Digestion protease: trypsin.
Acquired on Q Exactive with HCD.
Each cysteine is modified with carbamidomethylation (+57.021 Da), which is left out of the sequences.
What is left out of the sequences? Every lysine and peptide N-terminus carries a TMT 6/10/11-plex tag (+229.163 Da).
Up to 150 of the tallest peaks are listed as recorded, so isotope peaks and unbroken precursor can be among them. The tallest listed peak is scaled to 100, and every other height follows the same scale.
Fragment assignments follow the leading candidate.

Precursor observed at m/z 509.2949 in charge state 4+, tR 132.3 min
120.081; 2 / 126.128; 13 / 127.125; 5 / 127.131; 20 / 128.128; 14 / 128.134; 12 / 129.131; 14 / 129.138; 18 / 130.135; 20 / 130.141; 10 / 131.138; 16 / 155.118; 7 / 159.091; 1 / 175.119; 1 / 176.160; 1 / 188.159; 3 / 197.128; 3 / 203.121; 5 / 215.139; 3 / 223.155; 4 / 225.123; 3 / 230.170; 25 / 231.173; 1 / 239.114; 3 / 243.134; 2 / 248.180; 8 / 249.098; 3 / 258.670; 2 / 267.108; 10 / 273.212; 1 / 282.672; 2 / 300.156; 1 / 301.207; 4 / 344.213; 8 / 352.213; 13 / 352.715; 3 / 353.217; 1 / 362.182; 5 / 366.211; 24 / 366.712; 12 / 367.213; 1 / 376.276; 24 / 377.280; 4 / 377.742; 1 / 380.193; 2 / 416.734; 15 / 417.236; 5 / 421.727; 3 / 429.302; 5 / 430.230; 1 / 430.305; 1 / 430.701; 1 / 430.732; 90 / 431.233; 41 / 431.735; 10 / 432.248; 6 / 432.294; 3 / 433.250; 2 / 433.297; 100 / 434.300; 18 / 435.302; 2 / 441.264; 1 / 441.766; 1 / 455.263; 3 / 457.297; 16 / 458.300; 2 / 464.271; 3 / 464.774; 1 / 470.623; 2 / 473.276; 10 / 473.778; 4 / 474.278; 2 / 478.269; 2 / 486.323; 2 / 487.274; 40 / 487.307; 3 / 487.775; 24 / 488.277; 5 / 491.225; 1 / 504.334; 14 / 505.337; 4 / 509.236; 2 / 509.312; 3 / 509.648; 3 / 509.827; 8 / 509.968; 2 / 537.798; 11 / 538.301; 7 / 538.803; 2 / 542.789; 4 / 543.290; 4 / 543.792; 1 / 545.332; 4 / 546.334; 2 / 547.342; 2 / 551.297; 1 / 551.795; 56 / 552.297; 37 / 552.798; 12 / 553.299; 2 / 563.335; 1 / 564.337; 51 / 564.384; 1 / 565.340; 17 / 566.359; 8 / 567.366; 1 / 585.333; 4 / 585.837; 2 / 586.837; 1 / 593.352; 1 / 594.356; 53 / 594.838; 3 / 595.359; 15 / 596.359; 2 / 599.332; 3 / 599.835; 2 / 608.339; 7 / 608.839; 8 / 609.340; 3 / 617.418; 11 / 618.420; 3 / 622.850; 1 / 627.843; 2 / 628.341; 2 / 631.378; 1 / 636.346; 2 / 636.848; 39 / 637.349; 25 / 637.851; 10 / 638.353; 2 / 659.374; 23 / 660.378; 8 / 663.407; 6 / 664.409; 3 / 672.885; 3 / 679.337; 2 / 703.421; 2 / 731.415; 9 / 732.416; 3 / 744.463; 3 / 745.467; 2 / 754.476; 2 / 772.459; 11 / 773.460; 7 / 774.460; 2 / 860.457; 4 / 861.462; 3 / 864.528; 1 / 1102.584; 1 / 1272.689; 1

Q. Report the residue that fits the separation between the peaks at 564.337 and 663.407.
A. gap=99.070; residue=valine (V); residue mass=99.068

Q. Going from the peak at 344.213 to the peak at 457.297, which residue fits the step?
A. It works out to 113.084, which fits leucine or isoleucine (L/I) (residue mass 113.084).

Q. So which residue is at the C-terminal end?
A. Lysine (K)

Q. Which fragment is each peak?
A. 126.128 = reporter | 127.125 = reporter | 127.131 = reporter | 128.128 = reporter | 128.134 = reporter | 129.131 = reporter | 129.138 = reporter | 130.135 = reporter | 130.141 = reporter | 131.138 = reporter | 215.139 = internal EL-CO | 225.123 = internal EL-H2O | 230.170 = intact tag | 231.173 = intact tag isotope | 239.114 = internal HE-CO | 243.134 = internal EL | 249.098 = internal HE-H2O | 267.108 = internal HE | 282.672 = y3 2+ | 300.156 = internal ELG | 344.213 = b1 | 362.182 = internal HEL-H2O | 366.211 = b4 2+ | 366.712 = b4 2+ isotope | 367.213 = b4 2+ 2nd isotope | 376.276 = y1 | 377.280 = y1 isotope | 380.193 = internal HEL | 421.727 = b5-H2O 2+ | 429.302 = a2 | 430.305 = a2 isotope | 430.732 = b5 2+ | 431.233 = b5 2+ isotope | 431.735 = b5 2+ 2nd isotope | 433.297 = y2 | 434.300 = y2 isotope | 435.302 = y2 2nd isotope | 457.297 = b2 | 458.300 = b2 isotope | 478.269 = b6-H2O 2+ | 487.274 = b6 2+ | 487.775 = b6 2+ isotope | 488.277 = b6 2+ 2nd isotope | 509.236 = internal HELE | 542.789 = b7-H2O 2+ | 543.290 = b7-H2O 2+ isotope | 543.792 = b7-H2O 2+ 2nd isotope | 551.795 = b7 2+ | 552.297 = b7 2+ isotope | 552.798 = b7 2+ 2nd isotope | 553.299 = b7 2+ 3rd isotope | 564.337 = y3 | 565.340 = y3 isotope | 566.359 = a3 | 567.366 = a3 isotope | 594.356 = b3 | 595.359 = b3 isotope | 596.359 = b3 2nd isotope | 599.332 = b8-H2O 2+ | 599.835 = b8-H2O 2+ isotope | 608.339 = b8 2+ | 608.839 = b8 2+ isotope | 609.340 = b8 2+ 2nd isotope | 627.843 = b9-H2O 2+ | 628.341 = b9-H2O 2+ isotope | 636.848 = b9 2+ | 637.349 = b9 2+ isotope | 637.851 = b9 2+ 2nd isotope | 638.353 = b9 2+ 3rd isotope | 663.407 = y4 | 664.409 = y4 isotope | 703.421 = a4 | 731.415 = b4 | 732.416 = b4 isotope | 860.457 = b5 | 861.462 = b5 isotope | 1102.584 = b7 | 1272.689 = b9

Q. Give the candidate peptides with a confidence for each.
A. NLHHELELGVVMGK [99%]